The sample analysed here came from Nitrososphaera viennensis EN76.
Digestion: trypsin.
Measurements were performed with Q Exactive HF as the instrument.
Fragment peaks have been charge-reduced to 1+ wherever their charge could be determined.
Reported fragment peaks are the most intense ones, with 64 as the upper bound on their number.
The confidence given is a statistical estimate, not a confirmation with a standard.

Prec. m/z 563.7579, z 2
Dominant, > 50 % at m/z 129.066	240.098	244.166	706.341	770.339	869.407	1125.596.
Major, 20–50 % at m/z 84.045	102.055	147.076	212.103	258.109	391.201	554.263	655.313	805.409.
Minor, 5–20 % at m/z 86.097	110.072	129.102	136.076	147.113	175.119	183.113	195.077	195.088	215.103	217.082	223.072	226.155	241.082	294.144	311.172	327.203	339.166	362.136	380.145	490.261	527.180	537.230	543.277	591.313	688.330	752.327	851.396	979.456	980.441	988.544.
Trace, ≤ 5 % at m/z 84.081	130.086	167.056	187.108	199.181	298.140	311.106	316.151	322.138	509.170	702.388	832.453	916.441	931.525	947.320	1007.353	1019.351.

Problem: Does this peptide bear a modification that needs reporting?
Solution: Yes, oxidation on M7.

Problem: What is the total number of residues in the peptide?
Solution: 9 residues.

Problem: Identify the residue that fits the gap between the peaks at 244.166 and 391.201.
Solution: Gap of 147.035 observed, consistent with residue mass 147.035 for methionine (M) with oxidation.

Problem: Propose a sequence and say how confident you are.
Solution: EQVDTYM[Oxidation]PK (prob. 99%)

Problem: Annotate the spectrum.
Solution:
| m/z | ion |
|---|---|
| 147.11 | y1 |
| 244.17 | y2 |
| 391.20 | y3 |
| 554.26 | y4 |
| 655.31 | y5 |
| 770.34 | y6 |
| 869.41 | y7 |
| 258.11 | b2 |
| 129.10 | y1-H2O |
| 130.09 | y1-NH3 |
| 226.16 | y2-H2O |
| 327.20 | y3-CH4SO |
| 591.31 | y5-CH4SO |
| 706.34 | y6-CH4SO |
| 752.33 | y6-H2O |
| 805.41 | y7-CH4SO |
| 851.40 | y7-H2O |
| 979.46 | y8-H2O |
| 980.44 | y8-NH3 |
| 240.10 | b2-H2O |
| 241.08 | b2-NH3 |
| 339.17 | b3-H2O |
| 102.06 | a1 |
| 187.11 | int. VD-CO |
| 215.10 | int. VD |
| 217.08 | int. DT |
| 298.14 | int. VDT-H2O |
| 311.11 | int. YM[Oxidation] |
| 316.15 | int. VDT |
| 362.14 | int. DTY-H2O |
| 380.15 | int. DTY |
| 527.18 | int. DTYM[Oxidation] |
| 84.05 | immonium E-H2O |
| 84.08 | immonium K-NH3 |
| 136.08 | immonium Y |

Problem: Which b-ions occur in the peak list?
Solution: b2.

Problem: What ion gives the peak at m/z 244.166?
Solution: The ion at m/z 244.166 is y2, corresponding to the last 2 residues (PK), charge 1+.